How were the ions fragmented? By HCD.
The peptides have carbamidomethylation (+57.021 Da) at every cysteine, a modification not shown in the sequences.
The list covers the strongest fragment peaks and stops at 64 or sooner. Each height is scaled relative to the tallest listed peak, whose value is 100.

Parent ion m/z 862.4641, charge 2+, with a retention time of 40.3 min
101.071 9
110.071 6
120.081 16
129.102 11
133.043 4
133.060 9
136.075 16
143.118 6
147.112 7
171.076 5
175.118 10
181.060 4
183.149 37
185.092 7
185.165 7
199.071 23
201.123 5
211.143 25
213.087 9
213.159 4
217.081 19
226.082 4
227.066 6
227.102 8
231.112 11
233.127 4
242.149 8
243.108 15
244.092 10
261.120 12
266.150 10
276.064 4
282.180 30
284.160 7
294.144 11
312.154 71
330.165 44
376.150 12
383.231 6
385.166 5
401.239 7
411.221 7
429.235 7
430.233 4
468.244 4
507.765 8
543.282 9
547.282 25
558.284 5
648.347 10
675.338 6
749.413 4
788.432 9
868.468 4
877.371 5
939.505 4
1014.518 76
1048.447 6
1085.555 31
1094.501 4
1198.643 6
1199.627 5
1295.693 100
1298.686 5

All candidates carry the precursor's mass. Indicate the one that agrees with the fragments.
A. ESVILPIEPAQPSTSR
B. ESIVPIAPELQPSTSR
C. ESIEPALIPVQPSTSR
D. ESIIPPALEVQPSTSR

Option B, ESIVPIAPELQPSTSR.

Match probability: 99%
Fragment assignments: 175.118 (y1); 547.282 (y5); 675.338 (y6); 1014.518 (y9); 507.765 (y9^2+); 1085.555 (y10); 543.282 (y10^2+); 1198.643 (y11); 1295.693 (y12); 648.347 (y12^2+); 217.081 (b2); 330.165 (b3); 429.235 (b4); 199.071 (b2-H2O); 312.154 (b3-H2O); 411.221 (b4-H2O); 401.239 (a4); 183.149 (int. PI-CO); 185.092 (int. PS); 185.165 (int. IV-CO); 201.123 (int. SI); 211.143 (int. PI); 213.159 (int. IV); 227.102 (int. PE); 242.149 (int. LQ); 282.180 (int. PIA); 468.244 (int. PELQ); 101.071 (imm(Q))